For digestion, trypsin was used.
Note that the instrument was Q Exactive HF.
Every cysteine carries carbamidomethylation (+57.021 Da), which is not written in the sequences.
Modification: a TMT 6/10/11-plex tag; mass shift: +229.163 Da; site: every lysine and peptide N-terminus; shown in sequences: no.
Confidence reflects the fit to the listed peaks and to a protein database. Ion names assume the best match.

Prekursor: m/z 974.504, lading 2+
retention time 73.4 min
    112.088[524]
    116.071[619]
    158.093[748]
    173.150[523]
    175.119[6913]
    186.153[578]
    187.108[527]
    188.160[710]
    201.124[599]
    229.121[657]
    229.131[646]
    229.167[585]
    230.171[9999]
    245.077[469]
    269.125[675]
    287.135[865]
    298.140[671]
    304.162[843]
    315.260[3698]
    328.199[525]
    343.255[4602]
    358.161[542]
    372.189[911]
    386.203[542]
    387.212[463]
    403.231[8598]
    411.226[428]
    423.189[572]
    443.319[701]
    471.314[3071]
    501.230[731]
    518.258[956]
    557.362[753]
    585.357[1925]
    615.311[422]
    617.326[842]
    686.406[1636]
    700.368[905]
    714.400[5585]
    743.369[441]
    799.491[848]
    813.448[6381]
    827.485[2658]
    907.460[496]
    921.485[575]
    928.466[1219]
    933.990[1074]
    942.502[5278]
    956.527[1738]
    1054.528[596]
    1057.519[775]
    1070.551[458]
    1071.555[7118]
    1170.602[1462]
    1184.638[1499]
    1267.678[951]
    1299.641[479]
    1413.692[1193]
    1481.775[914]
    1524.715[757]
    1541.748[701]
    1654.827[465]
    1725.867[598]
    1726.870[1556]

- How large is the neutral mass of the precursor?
  In daltons, 1946.993, from (m/z − 1.00728) × 2.

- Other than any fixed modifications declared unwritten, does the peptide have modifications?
  Yes, the peptide carries oxidation on M9.

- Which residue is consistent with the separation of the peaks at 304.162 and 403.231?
  A gap of 99.069 fits valine (V), residue mass 99.068.

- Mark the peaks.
  y1+ +R 175.119 | y2+ +E 304.162 | y3+ +V 403.231 | y4+ +D 518.258 | y5+ +V 617.326 | b1+ +L 343.255 | b2+ +Q 471.314 | b3+ +N 585.357 | b4+ +E 714.400 | b5+ +I 827.485 | b6+ +E 956.527 | b7+ +D 1071.555 | b8+ +L 1184.638 | y1-NH3+ 158.093 | y2-NH3+ 287.135 | y3-NH3+ 386.203 | y4-NH3+ 501.230 | y6-CH4SO+ 700.368 | y7-CH4SO+ 813.448 | y9-CH4SO+ 1057.519 | y10-CH4SO+ 1170.602 | y11-CH4SO+ 1299.641 | y12-CH4SO+ 1413.692 | y13-CH4SO+ 1541.748 | b7-NH3+ 1054.528 | b9-CH4SO+ 1267.678 | b11-CH4SO+ 1481.775 | a1+ 315.260 | a2+ 443.319 | a3+ 557.362 | a4+ 686.406 | a5+ 799.491 | parent-CH4SO++ 942.502 | internal DL-CO 201.124 | internal DL 229.121 | internal ED 245.077 | internal IED 358.161 | Imm-R-NH3 112.088 | intact tag 230.171

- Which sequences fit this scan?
  1. LQNEIEDLM(+15.99)VDVER 99%

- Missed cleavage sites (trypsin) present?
  There are none.

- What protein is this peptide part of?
  Myosin-6 (Myh6, Q02566), residues 1423 to 1436; number of other genes with the same peptide: 1.